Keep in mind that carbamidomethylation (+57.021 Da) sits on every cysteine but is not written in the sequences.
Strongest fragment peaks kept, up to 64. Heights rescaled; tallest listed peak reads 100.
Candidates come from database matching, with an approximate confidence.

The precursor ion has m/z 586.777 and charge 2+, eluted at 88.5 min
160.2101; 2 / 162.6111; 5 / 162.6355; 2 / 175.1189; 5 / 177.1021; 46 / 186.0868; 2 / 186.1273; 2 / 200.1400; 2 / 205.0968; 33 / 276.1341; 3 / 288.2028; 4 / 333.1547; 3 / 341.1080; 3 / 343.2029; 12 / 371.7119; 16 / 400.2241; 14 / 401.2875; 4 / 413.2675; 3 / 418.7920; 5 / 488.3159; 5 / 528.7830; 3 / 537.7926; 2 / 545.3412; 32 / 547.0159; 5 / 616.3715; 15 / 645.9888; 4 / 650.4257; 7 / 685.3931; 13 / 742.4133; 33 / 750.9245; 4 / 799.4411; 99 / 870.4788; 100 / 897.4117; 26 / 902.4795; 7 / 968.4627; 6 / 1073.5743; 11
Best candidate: GFAGGS[Phospho]AGSLLR
Assignment confidence: 0.99
Monoisotopic mass: 1171.5387 Da
Cleavages seen: 9 of 11
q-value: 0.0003
Precursor neutral mass: 1171.539 Da
Stretches of unproven order: G1-F2, G5-S6
Fragment annotation: [(175.1189, "y1"), (177.1021, "a2"), (186.0868, "int(AGG)"), (205.0968, "b2"), (276.1341, "b3"), (288.2028, "y2"), (333.1547, "b4"), (343.2029, "y7-H3PO4++"), (371.7119, "y8-H3PO4++"), (400.2241, "y9-H3PO4++"), (401.2875, "y3"), (488.3159, "y4"), (537.7926, "p-H3PO4++"), (545.3412, "y5"), (616.3715, "y6"), (685.3931, "y7-H3PO4"), (742.4133, "y8-H3PO4"), (799.4411, "y9-H3PO4"), (870.4788, "y10-H3PO4"), (897.4117, "y9"), (968.4627, "y10")]

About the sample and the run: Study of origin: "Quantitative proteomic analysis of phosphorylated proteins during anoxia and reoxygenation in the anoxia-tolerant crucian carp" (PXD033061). Origin (species): Carassius carassius. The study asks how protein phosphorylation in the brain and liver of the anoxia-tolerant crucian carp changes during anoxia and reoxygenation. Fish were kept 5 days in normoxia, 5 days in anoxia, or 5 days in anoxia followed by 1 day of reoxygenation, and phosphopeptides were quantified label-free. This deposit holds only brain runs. Conditions of this sample: material: brain; extract: phosphopeptides (TiO2 enrichment). The enzyme used for digestion was trypsin. The peptides were measured on Q Exactive.